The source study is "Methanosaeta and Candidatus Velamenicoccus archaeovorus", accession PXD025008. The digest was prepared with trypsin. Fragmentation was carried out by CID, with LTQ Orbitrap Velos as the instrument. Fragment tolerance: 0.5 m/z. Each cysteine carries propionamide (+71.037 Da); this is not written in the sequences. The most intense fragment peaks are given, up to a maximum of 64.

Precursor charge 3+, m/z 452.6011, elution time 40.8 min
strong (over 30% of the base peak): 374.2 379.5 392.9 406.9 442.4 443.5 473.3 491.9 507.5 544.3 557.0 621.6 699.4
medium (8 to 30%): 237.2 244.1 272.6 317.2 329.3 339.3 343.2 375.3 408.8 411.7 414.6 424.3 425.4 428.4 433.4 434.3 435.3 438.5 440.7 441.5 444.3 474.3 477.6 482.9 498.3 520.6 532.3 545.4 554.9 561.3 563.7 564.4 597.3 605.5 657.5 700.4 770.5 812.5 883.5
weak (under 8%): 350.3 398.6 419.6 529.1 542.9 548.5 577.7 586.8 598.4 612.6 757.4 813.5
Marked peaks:
y3 +GIK 317.2
y4 +G 374.2
y5 +V 473.3
y5^2+ 237.2
y6 +A 544.3
y6^2+ 272.6
y7 +I 657.5
y7^2+ 329.3
y10^2+ +IDK 507.5
y11^2+ +V 557.0
y12^2+ +E 621.6
b3 +GGE 244.1
b4 +V 343.2
b7 +IDK 699.4
b7^2+ 350.3
b8 +I 812.5
b8^2+ 406.9
b9 +A 883.5
b9^2+ 442.4
b10^2+ +V 491.9
b11^2+ +G 520.6
b13^2+ +GI 605.5
y12-18^2+ 612.6
b9-18^2+ 433.4
b10-18^2+ 482.9
y4 isotope 375.3
y5 isotope 474.3
y6 isotope 545.4
b7 isotope 700.4
b8 isotope 813.5
Match: GGEVIDKIAVGGIK, probability 0.99
Formula: C60H106N16O19; Precursor mass error: -0.4 ppm; Matched intensity: 62%; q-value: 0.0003